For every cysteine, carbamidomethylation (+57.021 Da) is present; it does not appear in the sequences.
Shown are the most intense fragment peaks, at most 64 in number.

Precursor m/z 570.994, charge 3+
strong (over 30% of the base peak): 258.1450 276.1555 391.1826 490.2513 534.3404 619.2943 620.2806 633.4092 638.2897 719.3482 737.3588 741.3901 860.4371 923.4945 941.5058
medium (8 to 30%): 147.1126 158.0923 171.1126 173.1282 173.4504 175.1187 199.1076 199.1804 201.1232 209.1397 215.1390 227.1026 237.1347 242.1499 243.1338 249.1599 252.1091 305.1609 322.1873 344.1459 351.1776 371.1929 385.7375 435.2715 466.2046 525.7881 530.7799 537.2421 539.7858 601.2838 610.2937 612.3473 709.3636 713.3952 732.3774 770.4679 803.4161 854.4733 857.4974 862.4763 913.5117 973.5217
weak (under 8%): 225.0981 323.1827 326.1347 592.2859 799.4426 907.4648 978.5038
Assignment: LINRDELSHVVLFR
How sure: 99%
Modifications: none | Share of listed intensity explained: 38% | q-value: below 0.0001 | Taxon: Fusobacterium nucleatum | Measured neutral mass: 1709.960 Da | Residues whose order the peaks leave open: I2-D5
Fragment ions:
mz,ion
534.3404,y(4)+
633.4092,y(5)+
941.5058,b(8)+
741.3901,b(6)+
923.4945,b(8)-H2O+
913.5117,a(8)+
175.1187,y(1)+
435.2715,y(3)+
305.1609,y(2)-NH3+
385.7375,y(6)++
854.4733,b(7)+
539.7858,b(9)++
770.4679,y(6)+
199.1804,a(2)+
612.3473,b(5)+
713.3952,a(6)+
857.4974,y(7)+
530.7799,b(9)-H2O++
322.1873,y(2)+
158.0923,y(1)-NH3+
799.4426,y(13)++
Looks chimeric with: GGHVDATVLGALEVDEK (3+, m/z 570.63): y(1)+ 147.1126, b(3)+ 252.1091, y(2)+ 276.1555, b(4)+ 351.1776, y(3)+ 391.1826, b(5)+ 466.2046, y(4)+ 490.2513, b(6)+ 537.2421, y(5)+ 619.2943, b(7)+ 638.2897, y(6)+ 732.3774, b(8)+ 737.3588, y(7)+ 803.4161, y(8)+ 860.4371, b(10)+ 907.4648, y(9)+ 973.5217, b(11)+ 978.5038

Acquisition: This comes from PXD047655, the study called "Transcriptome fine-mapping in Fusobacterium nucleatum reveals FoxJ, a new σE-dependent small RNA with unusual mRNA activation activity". Sample source (organism): Fusobacterium nucleatum subsp. nucleatum ATCC 23726. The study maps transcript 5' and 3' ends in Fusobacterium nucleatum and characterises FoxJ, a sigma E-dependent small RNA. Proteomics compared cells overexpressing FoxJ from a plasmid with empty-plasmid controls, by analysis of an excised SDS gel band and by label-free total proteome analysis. Sample conditions: strain: ATCC 23726; material: cells; genome: NZ_CP028109.1. Digestion protease: trypsin. Instrument used: Orbitrap Fusion. Fragmentation used: HCD.